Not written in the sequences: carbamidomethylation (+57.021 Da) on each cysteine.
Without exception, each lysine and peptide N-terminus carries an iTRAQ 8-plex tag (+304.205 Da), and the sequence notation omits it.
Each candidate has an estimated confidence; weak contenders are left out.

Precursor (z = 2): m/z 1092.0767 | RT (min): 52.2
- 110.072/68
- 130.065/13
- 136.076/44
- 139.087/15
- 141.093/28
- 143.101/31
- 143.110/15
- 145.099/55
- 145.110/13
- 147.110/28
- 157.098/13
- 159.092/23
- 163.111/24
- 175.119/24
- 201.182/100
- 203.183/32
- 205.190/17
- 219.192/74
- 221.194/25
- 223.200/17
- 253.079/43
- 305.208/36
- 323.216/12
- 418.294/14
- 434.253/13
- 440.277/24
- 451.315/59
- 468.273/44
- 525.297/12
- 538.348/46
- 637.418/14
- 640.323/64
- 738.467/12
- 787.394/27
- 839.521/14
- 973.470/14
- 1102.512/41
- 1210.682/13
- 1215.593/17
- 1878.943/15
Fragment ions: 451.315 [y1], 538.348 [y2], 637.418 [y3], 738.467 [y4], 839.521 [y5], 1210.682 [y8], 468.273 [b1], 525.297 [b2], 640.323 [b3], 787.394 [b4], 973.470 [b5], 1102.512 [b6], 1215.593 [b7], 440.277 [a1], 136.076 [imm(Y)], 159.092 [imm(W)]
Call: YGDFWEIETTVSK
Assignment confidence: 99%
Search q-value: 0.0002
Observed mass: 2182.139 Da
Order not shown by the fragments: none

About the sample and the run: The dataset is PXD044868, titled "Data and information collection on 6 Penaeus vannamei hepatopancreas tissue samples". Sample source (organism): Penaeus vannamei. Recorded for this sample: material: hepatopancreas; treatment: white spot syndrome virus infection; time: 12 h post infection. The proteins underwent trypsin digestion. MS instrument: Q Exactive HF.